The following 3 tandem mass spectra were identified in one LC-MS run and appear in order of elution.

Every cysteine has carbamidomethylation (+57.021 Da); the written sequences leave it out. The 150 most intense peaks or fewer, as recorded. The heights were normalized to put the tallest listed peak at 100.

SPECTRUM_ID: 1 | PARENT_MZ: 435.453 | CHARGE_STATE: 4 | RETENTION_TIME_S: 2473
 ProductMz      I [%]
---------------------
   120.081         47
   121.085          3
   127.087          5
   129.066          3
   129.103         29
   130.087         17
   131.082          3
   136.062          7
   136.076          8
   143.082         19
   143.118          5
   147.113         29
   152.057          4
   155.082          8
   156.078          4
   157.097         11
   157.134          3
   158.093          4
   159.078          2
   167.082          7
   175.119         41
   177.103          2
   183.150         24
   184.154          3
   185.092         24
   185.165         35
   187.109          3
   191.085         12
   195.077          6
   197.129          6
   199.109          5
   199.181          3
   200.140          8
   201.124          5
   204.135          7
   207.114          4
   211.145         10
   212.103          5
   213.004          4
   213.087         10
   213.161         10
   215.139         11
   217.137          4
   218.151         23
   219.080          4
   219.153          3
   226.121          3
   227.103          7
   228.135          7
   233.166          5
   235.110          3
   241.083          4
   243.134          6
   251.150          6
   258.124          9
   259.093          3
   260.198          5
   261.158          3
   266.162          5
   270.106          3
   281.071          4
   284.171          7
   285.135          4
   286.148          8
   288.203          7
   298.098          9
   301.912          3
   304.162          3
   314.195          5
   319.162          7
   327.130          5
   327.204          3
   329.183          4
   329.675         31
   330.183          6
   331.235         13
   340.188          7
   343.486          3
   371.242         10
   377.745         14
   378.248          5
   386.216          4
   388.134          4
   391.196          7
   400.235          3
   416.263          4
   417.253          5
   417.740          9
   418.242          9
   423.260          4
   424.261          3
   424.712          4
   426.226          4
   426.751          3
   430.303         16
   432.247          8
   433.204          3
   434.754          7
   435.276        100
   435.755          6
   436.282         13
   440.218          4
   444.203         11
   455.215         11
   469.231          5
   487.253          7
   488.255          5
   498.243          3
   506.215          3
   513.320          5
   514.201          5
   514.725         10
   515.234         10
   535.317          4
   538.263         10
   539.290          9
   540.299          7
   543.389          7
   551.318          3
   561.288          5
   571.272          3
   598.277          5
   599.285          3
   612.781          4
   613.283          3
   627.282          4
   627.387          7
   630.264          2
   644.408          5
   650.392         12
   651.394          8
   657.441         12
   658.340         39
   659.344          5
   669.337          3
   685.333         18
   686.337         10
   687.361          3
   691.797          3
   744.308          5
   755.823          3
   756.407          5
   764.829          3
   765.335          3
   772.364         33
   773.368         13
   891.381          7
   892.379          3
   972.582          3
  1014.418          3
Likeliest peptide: PLEEEIHFNDACHK [very strong]
Calculated monoisotopic mass: 1737.7781 Da | Backbone bonds with an ion: 12 of 13
Peak assignments: imm. F = 120.081, imm. F+i = 121.085, y(1)-H2O = 129.103, y(1)-NH3 = 130.087, y(1) = 147.113, a(2) = 183.150, a(2)+i = 184.154, b(2) = 211.145, y(4)^2 = 258.124, y(2)-H2O = 266.162, y(2) = 284.171, b(3) = 340.188, y(8)^3 = 343.486, int. EEE = 388.134, b(7)^2 = 424.712, y(3) = 444.203, b(4) = 469.231, b(8)^2 = 498.243, y(8)-NH3^2 = 506.215, y(8)^2 = 514.725, y(9)^2 = 571.272, b(5) = 598.277, b(5)+i = 599.285, b(10)^2 = 612.781, b(10)^2+i = 613.283, y(5) = 630.264, y(11)-NH3^2 = 691.797, y(6) = 744.308, y(12)-H2O^2 = 755.823, y(12)^2 = 764.829, y(12)^2+i = 765.335, y(7) = 891.381, y(7)+i = 892.379

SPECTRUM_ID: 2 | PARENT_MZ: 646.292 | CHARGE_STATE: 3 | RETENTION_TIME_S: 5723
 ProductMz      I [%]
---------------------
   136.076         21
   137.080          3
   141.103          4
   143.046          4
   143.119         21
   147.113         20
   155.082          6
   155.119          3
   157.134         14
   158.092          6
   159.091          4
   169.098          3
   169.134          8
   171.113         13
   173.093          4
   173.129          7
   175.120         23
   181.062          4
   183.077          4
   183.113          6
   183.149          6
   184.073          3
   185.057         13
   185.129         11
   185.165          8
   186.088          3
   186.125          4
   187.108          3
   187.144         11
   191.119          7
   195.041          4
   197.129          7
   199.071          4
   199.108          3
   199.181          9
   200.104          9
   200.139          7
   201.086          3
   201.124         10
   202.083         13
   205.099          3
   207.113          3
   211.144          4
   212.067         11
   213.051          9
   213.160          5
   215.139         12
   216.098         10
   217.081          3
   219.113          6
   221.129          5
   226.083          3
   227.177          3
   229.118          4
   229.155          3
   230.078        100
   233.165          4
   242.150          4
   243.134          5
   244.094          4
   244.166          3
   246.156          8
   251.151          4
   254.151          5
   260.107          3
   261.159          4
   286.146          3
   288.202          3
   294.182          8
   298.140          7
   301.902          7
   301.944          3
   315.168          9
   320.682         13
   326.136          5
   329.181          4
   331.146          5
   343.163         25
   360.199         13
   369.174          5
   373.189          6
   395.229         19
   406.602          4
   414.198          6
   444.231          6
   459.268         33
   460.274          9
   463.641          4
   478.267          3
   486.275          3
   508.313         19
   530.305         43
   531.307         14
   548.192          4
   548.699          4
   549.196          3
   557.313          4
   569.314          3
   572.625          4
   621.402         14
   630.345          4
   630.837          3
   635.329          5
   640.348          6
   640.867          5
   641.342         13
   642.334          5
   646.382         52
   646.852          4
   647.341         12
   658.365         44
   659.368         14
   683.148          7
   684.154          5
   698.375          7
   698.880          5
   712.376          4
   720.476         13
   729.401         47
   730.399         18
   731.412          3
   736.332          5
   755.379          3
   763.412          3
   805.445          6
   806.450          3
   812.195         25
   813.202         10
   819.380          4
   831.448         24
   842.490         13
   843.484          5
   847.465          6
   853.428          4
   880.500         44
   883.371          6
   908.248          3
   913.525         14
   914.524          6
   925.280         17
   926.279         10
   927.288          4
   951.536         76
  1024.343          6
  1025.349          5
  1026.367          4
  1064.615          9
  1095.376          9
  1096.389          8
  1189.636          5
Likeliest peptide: NEEDAAELVALAQAVNAR, carrying an iron(III) ion in place of three protons (+52.911 Da) at an undetermined site [strong]
Peak assignments: y(1)-NH3 = 158.092, y(1) = 175.120, a(2) = 216.098, b(2)-H2O = 226.083, b(2) = 244.094, y(2) = 246.156, y(3) = 360.199, y(4) = 459.268, y(4)+i = 460.274, y(5) = 530.305, y(5)+i = 531.307, y(6)-NH3 = 641.342, y(6) = 658.365, y(6)+i = 659.368, b(6) = 683.148, b(6)+i = 684.154, y(7)-NH3 = 712.376, y(7) = 729.401, y(7)+i = 730.399, b(7) = 812.195, b(7)+i = 813.202, y(8) = 842.490, b(8)-NH3 = 908.248, y(9) = 913.525, y(9)+i = 914.524, b(8) = 925.280, b(8)+i = 926.279, b(8)+2i = 927.288, b(9) = 1024.343, b(9)+i = 1025.349, b(10) = 1095.376, b(10)+i = 1096.389

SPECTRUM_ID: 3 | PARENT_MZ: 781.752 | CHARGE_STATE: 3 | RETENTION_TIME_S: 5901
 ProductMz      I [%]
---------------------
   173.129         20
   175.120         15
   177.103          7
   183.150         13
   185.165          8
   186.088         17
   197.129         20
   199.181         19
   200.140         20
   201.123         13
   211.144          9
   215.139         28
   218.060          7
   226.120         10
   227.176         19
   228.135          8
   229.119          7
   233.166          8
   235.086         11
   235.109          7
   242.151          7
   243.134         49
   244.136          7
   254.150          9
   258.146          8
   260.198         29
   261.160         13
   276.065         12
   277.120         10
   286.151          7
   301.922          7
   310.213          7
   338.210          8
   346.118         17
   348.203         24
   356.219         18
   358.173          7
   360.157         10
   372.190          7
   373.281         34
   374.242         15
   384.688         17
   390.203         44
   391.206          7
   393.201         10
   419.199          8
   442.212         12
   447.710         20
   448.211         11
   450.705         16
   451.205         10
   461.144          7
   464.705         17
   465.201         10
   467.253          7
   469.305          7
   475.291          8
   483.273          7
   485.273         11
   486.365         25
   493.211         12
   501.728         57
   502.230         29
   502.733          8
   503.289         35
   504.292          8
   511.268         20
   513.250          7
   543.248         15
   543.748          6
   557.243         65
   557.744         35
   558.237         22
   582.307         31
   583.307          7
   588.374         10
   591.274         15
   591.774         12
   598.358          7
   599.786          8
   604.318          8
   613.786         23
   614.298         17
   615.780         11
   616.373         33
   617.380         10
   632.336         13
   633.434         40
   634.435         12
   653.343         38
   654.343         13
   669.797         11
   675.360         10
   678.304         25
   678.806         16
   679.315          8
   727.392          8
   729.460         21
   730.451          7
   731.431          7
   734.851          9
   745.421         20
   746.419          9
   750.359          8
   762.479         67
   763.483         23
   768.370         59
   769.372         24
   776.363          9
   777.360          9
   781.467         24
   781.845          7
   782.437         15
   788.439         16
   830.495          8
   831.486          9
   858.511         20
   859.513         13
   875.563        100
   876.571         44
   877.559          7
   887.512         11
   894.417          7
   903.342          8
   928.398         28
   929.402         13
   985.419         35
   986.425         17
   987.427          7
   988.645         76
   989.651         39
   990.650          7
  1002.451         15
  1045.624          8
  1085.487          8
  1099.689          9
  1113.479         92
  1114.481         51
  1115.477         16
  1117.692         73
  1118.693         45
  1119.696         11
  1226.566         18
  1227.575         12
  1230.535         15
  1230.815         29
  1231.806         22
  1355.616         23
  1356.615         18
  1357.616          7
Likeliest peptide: PLHYAADCGQLEILEFLLLK [very strong]
Calculated monoisotopic mass: 2342.2344 Da | Backbone bonds with an ion: 17 of 19
Peak assignments: a(2) = 183.150, int. GQ = 186.088, int. IL-CO = 199.181, b(2) = 211.144, int. LE-CO = 215.139, int. CG = 218.060, int. IL = 227.176, int. FL-CO = 233.166, int. YA = 235.109, int. QL = 242.151, int. LE = 243.134, int. LE+i = 244.136, y(2) = 260.198, int. FL = 261.160, int. DC = 276.065, int. EF = 277.120, int. LEI-H2O = 338.210, int. CGQ = 346.118, b(3) = 348.203, int. LEI = 356.219, int. LEF-H2O = 372.190, y(3) = 373.281, int. FLL = 374.242, b(7)^2 = 384.688, int. LEF = 390.203, int. LEF+i = 391.206, int. DCGQ = 461.144, b(8)^2 = 464.705, int. LEIL = 469.305, a(4) = 483.273, y(4) = 486.365, b(9)^2 = 493.211, int. ILEF = 503.289, int. ILEF+i = 504.292, b(4) = 511.268, b(10)^2 = 557.243, b(10)^2+i = 557.744, b(5) = 582.307, b(5)+i = 583.307, b(11)^2 = 613.786, y(5) = 633.434, y(5)+i = 634.435, b(6) = 653.343, b(6)+i = 654.343, b(12)-NH3^2 = 669.797, b(12)^2 = 678.304, b(12)^2+i = 678.806, b(13)^2 = 734.851, b(7)-H2O = 750.359, y(6) = 762.479, y(6)+i = 763.483, b(7) = 768.370, b(7)+i = 769.372, y(13)^2 = 788.439, y(7) = 875.563, y(7)+i = 876.571, b(8) = 928.398, b(8)+i = 929.402, b(9) = 985.419, b(9)+i = 986.425, b(9)+2i = 987.427, y(8) = 988.645, y(8)+i = 989.651, y(8)+2i = 990.650, a(10) = 1085.487, y(9)-H2O = 1099.689, b(10) = 1113.479, b(10)+i = 1114.481, b(10)+2i = 1115.477, y(9) = 1117.692, y(9)+i = 1118.693, y(9)+2i = 1119.696, b(11) = 1226.566, b(11)+i = 1227.575, b(12) = 1355.616, b(12)+i = 1356.615, b(12)+2i = 1357.616

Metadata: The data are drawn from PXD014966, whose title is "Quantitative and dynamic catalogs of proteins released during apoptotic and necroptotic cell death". Origin (species): Homo sapiens. The study maps proteins released by human myeloid cells undergoing TNF-induced apoptosis or necroptosis using label-free proteomics in time-course experiments. These runs are total proteomes of cells treated with vehicle, a caspase inhibitor, or TNF plus a SMAC mimetic for 1 to 7 hours. Sample details: treatment: vehicle (DMSO); time: 7 h; method: label-free. Protease used: trypsin. Ion dissociation was performed by HCD.